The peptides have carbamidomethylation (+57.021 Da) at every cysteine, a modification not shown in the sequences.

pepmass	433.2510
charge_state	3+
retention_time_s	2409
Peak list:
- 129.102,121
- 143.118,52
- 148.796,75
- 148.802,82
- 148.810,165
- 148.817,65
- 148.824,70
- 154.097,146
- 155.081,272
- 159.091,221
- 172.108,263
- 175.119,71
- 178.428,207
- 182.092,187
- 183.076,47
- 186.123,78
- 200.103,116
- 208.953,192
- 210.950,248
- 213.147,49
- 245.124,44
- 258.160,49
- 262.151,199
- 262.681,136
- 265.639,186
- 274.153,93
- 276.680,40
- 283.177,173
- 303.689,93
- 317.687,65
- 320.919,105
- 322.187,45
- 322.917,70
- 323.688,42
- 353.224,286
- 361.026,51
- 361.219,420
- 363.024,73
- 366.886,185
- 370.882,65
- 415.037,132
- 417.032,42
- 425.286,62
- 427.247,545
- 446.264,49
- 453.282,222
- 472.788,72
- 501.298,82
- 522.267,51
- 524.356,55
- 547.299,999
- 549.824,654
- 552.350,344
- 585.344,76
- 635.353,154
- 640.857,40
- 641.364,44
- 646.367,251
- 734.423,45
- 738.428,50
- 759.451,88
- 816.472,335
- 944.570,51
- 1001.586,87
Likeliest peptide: QAPGKGLVWVSR
Match probability: 99%
Competing matches: none
Explained intensity: 69%
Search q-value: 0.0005
Source protein: Immunoglobulin heavy variable 3-74 (IGHV3-74, A0A0B4J1X5)
Position in protein: 58-69
Neutral mass: 1296.731 Da
Residues the ladder does not order: none
Peaks accounted for: 155.081 = PG internal | 159.091 = immonium W | 172.108 = a2 | 175.119 = y1 | 182.092 = b2-H2O | 183.076 = b2-NH3 | 186.123 = GK internal | 200.103 = b2 | 245.124 = y2-NH3 | 262.151 = y2 | 265.639 = y4-NH3++ | 274.153 = y4++ | 283.177 = PGK internal | 317.687 = b7-H2O++ | 323.688 = y5++ | 361.219 = y3 | 366.886 = y10+++ | 427.247 = p-H2O+++ | 453.282 = PGKGL internal | 472.788 = y8++ | 501.298 = y9++ | 522.267 = b6-NH3 | 547.299 = y4 | 549.824 = y10++ | 552.350 = PGKGLV internal | 585.344 = y11++ | 635.353 = b7-NH3 | 646.367 = y5 | 734.423 = b8-NH3 | 759.451 = y6 | 816.472 = y7 | 944.570 = y8 | 1001.586 = y9

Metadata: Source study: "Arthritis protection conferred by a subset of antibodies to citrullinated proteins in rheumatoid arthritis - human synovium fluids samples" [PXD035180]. The sample derives from Homo sapiens. Synovial fluid from rheumatoid arthritis patients was subjected to immunoprecipitation with monoclonal anti-citrullinated protein antibodies (E4, L2, and the non-citrulline-binding mutant E4m) to identify captured proteins. Sample details: material: synovial fluid, immunoprecipitated; clinical group: rheumatoid arthritis. Enzyme: trypsin. For these measurements the instrument was Orbitrap Fusion Lumos and fragmentation was done by HCD.